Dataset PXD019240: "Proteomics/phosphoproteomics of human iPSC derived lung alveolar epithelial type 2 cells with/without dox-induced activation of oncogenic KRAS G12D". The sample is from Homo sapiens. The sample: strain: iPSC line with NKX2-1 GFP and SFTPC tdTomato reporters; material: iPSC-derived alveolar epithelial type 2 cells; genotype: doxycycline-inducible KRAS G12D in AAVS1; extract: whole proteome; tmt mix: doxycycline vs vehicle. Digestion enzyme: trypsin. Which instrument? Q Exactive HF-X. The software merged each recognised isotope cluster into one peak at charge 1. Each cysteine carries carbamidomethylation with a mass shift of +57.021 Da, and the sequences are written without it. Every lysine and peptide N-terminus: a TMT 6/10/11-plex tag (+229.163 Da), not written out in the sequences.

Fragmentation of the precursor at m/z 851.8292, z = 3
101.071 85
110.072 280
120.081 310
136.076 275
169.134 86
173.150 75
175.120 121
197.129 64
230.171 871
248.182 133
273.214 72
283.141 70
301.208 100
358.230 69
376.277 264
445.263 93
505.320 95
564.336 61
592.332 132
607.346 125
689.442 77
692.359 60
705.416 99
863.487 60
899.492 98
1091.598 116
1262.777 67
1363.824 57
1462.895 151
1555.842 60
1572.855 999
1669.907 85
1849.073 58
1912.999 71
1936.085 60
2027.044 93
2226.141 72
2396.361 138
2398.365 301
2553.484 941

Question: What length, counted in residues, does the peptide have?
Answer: A total of 18 residues.

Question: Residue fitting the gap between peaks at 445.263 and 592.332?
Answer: Difference 147.069, in line with phenylalanine (F) (residue mass 147.068).

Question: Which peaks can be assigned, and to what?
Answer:
376.277	y1
505.320	y2
689.442	y4
1262.777	y7
1363.824	y8
1462.895	y9
1849.073	y13
301.208	b1
358.230	b2
445.263	b3
592.332	b4
705.416	b5
863.487	b7
1091.598	b9
1936.085	b15
273.214	a1
564.336	a4
2553.484	p
120.081	imm(F)
230.171	cleaved tag

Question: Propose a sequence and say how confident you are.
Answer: AGSFITGIDVTSKEAIEK [very strong]